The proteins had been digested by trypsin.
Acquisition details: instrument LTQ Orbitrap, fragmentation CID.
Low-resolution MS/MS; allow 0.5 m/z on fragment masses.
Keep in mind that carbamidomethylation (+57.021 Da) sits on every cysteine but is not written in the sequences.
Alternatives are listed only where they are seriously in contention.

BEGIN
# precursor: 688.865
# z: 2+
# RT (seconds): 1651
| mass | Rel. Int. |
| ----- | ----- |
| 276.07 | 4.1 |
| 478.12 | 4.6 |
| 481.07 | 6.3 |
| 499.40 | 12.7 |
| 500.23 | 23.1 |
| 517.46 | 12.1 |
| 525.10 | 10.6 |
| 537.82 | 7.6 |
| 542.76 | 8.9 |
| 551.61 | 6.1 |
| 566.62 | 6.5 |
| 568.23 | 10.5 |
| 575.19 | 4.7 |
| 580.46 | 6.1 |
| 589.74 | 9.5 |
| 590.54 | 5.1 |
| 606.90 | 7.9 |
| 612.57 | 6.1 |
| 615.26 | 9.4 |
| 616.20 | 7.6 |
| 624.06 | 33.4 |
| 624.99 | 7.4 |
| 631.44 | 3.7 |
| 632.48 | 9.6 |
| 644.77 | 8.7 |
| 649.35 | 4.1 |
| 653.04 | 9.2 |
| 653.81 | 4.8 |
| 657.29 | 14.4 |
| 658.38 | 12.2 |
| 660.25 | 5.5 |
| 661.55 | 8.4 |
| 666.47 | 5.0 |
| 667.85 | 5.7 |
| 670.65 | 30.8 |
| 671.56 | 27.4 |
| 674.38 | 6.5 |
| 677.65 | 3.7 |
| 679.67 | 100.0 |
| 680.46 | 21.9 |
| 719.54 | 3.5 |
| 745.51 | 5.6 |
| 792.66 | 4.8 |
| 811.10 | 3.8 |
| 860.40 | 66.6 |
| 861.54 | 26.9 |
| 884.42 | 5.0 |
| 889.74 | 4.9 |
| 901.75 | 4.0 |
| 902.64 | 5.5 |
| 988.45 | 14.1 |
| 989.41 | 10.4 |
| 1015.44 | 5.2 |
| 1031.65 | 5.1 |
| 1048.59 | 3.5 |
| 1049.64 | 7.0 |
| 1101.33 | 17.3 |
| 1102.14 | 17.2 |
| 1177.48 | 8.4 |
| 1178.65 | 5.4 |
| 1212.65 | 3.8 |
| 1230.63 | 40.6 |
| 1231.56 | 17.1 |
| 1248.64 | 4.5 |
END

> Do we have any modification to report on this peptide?
Negative.

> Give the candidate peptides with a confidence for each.
AQEFRIDQLEK [99%]

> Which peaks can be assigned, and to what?
679.67 (p-18^2), 860.40 (b7), 1230.63 (b10), 861.54 (b7 isotope), 500.23 (y4-17), 1231.56 (b10 isotope), 988.45 (b8), 499.40 (y4-18), 517.46 (y4), 525.10 (y8^2), 989.41 (b8 isotope), 632.48 (y5 or b5), 589.74 (y9^2), 615.26 (b5-17 or y5-17), 1177.48 (y9), 1178.65 (y9 isotope), 1031.65 (y8-17), 884.42 (y7-17), 276.07 (y2), 1212.65 (b10-18), 1048.59 (y8)

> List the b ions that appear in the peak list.
b7, b8 and b10.

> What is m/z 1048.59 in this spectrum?
The peak at m/z 1048.59 is y8: the last 8 residues (FRIDQLEK), charge 1+.